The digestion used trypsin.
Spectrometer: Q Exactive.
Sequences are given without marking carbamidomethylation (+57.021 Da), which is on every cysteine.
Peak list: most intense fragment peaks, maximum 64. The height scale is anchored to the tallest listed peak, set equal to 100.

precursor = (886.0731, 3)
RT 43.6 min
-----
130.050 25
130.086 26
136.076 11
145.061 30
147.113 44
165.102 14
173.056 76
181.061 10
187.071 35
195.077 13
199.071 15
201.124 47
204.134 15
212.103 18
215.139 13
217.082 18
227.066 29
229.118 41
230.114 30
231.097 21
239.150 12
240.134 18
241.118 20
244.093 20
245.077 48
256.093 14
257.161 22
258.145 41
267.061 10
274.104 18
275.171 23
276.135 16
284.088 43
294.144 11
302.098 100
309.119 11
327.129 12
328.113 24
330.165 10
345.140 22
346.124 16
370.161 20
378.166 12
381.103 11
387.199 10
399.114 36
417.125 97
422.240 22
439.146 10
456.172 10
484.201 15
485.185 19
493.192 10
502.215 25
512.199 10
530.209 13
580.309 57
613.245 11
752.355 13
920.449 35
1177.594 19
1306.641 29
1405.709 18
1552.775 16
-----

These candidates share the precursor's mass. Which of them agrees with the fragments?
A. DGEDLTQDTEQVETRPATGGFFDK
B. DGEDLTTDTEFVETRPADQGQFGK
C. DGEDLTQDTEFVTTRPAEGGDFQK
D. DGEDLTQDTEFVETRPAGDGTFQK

(D)

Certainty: 0.99
Explained peaks: 302.098: b3, 417.125: b4, 173.056: b2, 580.309: y5, 245.077: internal-ED, 201.124: internal-DL-CO, 147.113: y1, 284.088: b3-H2O, 229.118: internal-DL, 258.145: y2-NH3, 399.114: b4-H2O, 187.071: internal-GE, 920.449: y9, 230.114: internal-TQ, 145.061: a2, 1306.641: y12, 227.066: internal-ED-H2O, 130.086: y1-NH3, 502.215: a5, 328.113: internal-DTE-H2O, 275.171: y2, 422.240: y3, 345.140: internal-TQD, 257.161: y2-H2O, 231.097: internal-TE, 244.093: internal-QD, 1177.594: y11, 217.082: internal-DT, 1405.709: y13, 212.103: internal-TQ-H2O, 274.104: a3, 1552.775: y14, 346.124: internal-DTE, 276.135: internal-FQ, 199.071: internal-DT-H2O, 215.139: internal-LT, 530.209: b5, 752.355: y7, 327.129: internal-TQD-H2O, 378.166: internal-TEF, 613.245: b6-H2O, 330.165: internal-DLT, 512.199: b5-H2O, 387.199: internal-ETR, 493.192: internal-DTEF